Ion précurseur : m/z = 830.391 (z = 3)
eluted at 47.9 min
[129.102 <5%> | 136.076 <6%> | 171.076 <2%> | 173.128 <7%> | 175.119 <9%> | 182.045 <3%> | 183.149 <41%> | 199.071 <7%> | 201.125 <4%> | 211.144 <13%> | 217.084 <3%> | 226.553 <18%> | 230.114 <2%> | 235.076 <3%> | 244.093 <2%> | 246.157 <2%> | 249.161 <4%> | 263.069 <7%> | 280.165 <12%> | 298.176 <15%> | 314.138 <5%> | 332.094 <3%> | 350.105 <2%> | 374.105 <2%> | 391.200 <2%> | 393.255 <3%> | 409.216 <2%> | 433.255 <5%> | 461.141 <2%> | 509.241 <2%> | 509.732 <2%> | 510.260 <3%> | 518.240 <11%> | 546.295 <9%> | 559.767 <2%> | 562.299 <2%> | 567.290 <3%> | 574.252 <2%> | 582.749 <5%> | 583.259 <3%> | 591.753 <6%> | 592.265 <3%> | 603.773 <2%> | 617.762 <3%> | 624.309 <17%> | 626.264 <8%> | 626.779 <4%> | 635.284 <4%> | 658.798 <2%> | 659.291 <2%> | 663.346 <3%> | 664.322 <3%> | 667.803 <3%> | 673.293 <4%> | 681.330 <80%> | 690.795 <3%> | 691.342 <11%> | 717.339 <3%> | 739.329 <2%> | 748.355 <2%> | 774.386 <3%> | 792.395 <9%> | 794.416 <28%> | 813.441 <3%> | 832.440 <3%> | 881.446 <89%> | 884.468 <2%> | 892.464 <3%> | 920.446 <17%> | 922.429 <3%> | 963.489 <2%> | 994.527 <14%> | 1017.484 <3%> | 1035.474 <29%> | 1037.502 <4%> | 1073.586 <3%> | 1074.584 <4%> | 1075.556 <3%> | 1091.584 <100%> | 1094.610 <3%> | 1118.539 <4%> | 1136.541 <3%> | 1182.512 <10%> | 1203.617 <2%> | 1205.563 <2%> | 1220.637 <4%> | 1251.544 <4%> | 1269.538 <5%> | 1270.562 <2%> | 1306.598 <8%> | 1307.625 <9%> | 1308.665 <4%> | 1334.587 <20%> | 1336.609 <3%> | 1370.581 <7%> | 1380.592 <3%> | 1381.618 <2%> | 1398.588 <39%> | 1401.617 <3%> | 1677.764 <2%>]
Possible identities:
1) IYREETQDM[+15.9949]SEPISIGGGTYAR [0.99]
Modified residues: oxidation on M9
Monoisotopic mass: 2488.1540 Da
Share of listed intensity explained: 82%
Cleavages seen: 19 of 21
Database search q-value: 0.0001
Source protein: Dipeptidase, putative (Ferpe_1227, H9UCS2)
Organism: Fervidobacterium pennivorans
Neutral mass: 2488.151 Da
Peak identities: y1 at 175.119, y2 at 246.157, y3 at 409.216, y4 at 510.260, y5 at 567.290, y6 at 624.309, y7 at 681.330, y8 at 794.416, y9 at 881.446, y10 at 994.527, y11 at 1091.584, y11(2+) at 546.295, y12 at 1220.637, b3 at 433.255, b4 at 562.299, b5 at 691.342, b6 at 792.395, b7 at 920.446, b8 at 1035.474, b8(2+) at 518.240, b9 at 1182.512, b9(2+) at 591.753, b10 at 1269.538, b10(2+) at 635.284, b11 at 1398.588, y11-H2O at 1073.586, y12-NH3 at 1203.617, b6-H2O at 774.386, b8-H2O(2+) at 509.241, b8-NH3(2+) at 509.732, b9-H2O(2+) at 582.749, b10-H2O at 1251.544, b10-H2O(2+) at 626.264, b11-CH4SO at 1334.587, b11-H2O at 1380.592, b11-H2O(2+) at 690.795, b12-H2O(2+) at 739.329, b14-H2O at 1677.764, a2 at 249.161, a5 at 663.346, a11 at 1370.581, int(IS-CO) at 173.128, int(PI-CO) at 183.149, int(SE-H2O) at 199.071, int(IS) at 201.125, int(PI) at 211.144, int(SE) at 217.084, int(TQ) at 230.114, int(M[+15.9949]S) at 235.076, int(QD) at 244.093, int(DM[+15.9949]) at 263.069, int(PIS-H2O) at 280.165, int(PIS) at 298.176, Imm-Y at 136.076, y11-H2O 13C at 1074.584

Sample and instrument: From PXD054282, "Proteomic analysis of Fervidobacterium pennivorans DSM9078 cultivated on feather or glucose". The analysed material came from Fervidobacterium pennivorans DSM 9078. Recorded for this sample: strain: DSM 9078; genome: CP003260. The protease used was trypsin. What were the spectra measured on? Orbitrap Exploris 480.